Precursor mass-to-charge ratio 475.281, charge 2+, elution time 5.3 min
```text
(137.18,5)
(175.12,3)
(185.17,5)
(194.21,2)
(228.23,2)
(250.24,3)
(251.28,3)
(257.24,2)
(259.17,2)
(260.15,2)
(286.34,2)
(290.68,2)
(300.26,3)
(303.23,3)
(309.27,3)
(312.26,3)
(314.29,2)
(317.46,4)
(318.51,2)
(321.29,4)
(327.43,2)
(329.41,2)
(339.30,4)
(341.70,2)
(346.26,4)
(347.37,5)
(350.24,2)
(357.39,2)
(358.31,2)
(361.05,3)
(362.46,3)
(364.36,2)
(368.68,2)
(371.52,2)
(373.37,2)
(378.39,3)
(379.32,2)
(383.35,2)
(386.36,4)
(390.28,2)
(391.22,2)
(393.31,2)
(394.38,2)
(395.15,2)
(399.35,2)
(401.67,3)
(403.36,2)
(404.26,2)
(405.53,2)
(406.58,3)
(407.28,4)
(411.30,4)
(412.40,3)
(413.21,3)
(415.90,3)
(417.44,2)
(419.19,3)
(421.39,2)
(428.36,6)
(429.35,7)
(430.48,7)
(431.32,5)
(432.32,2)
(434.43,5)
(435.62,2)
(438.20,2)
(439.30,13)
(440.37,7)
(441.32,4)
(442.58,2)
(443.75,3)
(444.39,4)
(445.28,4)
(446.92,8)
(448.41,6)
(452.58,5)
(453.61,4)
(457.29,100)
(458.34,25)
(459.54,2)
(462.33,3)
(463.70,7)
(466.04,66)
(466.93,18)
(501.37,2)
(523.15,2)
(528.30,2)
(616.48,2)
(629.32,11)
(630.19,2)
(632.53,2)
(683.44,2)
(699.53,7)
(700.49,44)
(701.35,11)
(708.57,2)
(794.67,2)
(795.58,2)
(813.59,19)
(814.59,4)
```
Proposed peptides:
1. K[+8.0142]IAGSAQTR[+10.0083] | good, 95%
PTMs: a heavy SILAC label on K1 and a heavy SILAC label on R9; Calculated mass: 948.5471 Da; Cleavages seen: 5 of 8; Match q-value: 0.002; From protein: Octanoyltransferase LipM (lipM, A0A0H3K8B7); Protein positions: 164-172; Organism: Staphylococcus aureus; Residues whose order the peaks leave open: S5-T8
Explained peaks: 466.04 = parent-18^2+ | 700.49 = y7 | 813.59 = y8 | 701.35 = y7 iso1 | 629.32 = y6 | 448.41 = b5-17 | 185.17 = y1 | 814.59 = y8 iso1 | 321.29 = b3 | 303.23 = b3-18 | 250.24 = b2 | 378.39 = b4 | 630.19 = y6 iso1

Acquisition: The sample comes from Staphylococcus aureus subsp. aureus str. Newman. Enzymatic digestion was performed using trypsin. The method of fragmentation was CID. MS2 resolution: low (0.5 m/z tolerance).